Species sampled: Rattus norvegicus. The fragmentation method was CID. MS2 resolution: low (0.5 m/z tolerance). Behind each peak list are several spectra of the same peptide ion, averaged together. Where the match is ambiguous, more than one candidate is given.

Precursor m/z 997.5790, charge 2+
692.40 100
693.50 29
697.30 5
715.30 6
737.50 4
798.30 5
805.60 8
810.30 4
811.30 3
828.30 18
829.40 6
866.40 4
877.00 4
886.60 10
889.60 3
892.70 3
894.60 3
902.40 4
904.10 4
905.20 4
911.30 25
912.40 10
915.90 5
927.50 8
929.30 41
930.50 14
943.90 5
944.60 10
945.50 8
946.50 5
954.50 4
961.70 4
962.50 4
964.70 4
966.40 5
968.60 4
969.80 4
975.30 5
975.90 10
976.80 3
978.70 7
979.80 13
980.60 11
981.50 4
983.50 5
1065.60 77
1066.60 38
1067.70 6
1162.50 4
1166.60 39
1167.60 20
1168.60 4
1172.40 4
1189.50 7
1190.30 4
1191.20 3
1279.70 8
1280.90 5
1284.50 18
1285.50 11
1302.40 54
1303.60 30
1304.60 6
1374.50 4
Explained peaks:
692.40 → y6
805.60 → y7 +L
968.60 → y8 +Y
1065.60 → y9 +P
1166.60 → y10 +T
1279.70 → y11 +L
715.30 → b7
828.30 → b8 +L
929.30 → b9 +T
1189.50 → b11 +PY
697.30 → b7-H2O
810.30 → b8-H2O
693.50 → y6 isotope
829.40 → b8 isotope
1066.60 → y9 isotope
1167.60 → y10 isotope
1190.30 → b11 isotope
What it could be:
#1 ALSQAMLLTPYLPPPLLR (prob. 0.99)
Molecular formula: C94H156N22O23S; Matched intensity: 53%; Bond coverage: 6 of 17; Stretches of unproven order: A1-L7, P13-R18